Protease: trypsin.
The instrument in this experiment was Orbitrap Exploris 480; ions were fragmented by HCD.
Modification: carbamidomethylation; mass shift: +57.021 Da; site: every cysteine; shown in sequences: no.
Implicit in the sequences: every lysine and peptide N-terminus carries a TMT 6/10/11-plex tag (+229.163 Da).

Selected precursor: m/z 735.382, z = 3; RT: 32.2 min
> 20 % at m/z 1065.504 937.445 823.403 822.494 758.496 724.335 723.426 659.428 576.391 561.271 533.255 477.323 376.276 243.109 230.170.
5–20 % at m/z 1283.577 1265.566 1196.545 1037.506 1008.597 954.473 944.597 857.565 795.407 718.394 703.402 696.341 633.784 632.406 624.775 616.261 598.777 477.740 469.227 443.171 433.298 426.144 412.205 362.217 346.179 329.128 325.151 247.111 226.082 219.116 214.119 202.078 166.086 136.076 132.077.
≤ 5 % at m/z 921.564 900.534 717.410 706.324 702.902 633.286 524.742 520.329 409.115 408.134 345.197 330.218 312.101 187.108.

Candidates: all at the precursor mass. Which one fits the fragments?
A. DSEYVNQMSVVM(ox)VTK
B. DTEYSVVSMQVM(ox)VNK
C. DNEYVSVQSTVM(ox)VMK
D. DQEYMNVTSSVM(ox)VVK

Answer: A

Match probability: 99%
Fragment assignments: {"136.076": "imm Y", "187.108": "internal SV", "214.119": "internal VN", "219.116": "internal VM(ox)-CO", "230.170": "whole tag", "243.109": "internal NQ", "247.111": "internal VM(ox)", "330.218": "y4-CH4SO^2+", "345.197": "b1", "346.179": "internal VVM(ox)", "362.217": "y4^2+", "376.276": "y1", "477.323": "y2", "561.271": "b3", "576.391": "y3", "659.428": "y4-CH4SO", "696.341": "a4", "706.324": "b4-H2O", "723.426": "y4", "724.335": "b4", "758.496": "y5-CH4SO", "795.407": "a5", "822.494": "y5", "823.403": "b5", "857.565": "y6-CH4SO", "921.564": "y6", "937.445": "b6", "944.597": "y7-CH4SO", "1008.597": "y7", "1037.506": "a7", "1065.504": "b7", "1196.545": "b8", "1265.566": "b9-H2O", "1283.577": "b9"}